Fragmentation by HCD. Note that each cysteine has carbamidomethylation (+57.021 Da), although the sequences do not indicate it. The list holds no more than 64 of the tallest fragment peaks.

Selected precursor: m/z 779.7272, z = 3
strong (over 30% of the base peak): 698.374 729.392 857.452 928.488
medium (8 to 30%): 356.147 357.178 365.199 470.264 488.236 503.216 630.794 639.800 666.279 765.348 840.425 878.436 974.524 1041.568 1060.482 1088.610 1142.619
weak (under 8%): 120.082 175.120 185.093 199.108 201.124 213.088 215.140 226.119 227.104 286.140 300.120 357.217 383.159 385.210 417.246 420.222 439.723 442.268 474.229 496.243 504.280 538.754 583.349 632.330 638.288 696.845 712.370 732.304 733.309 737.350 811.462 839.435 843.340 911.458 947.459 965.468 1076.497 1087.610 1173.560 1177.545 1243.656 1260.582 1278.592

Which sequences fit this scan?
PEEFYVLSETTLAQPQSLER [near certain, 99%]

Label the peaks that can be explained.
120.082: imm F | 175.120: y1 | 199.108: a2 | 201.124: internal-LS | 215.140: internal-TL | 226.119: internal-QP | 227.104: b2 | 356.147: b3 | 365.199: y6^2 | 417.246: y3 | 420.222: y7-H2O^2 | 503.216: b4 | 504.280: y4 | 638.288: a5 | 666.279: b5 | 712.370: y6-NH3 | 729.392: y6 | 737.350: a6 | 765.348: b6 | 839.435: y7-H2O | 840.425: y7-NH3 | 857.452: y7 | 878.436: b7 | 911.458: y8-NH3 | 928.488: y8 | 947.459: b8-H2O | 965.468: b8 | 1041.568: y9 | 1076.497: b9-H2O | 1142.619: y10 | 1177.545: b10-H2O | 1243.656: y11 | 1278.592: b11-H2O

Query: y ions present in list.
y1, y3, y4, y6, y7, y8, y9, y10 and y11.

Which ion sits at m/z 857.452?
That peak, m/z 857.452, is y7: the last 7 residues (QPQSLER), charge 1+.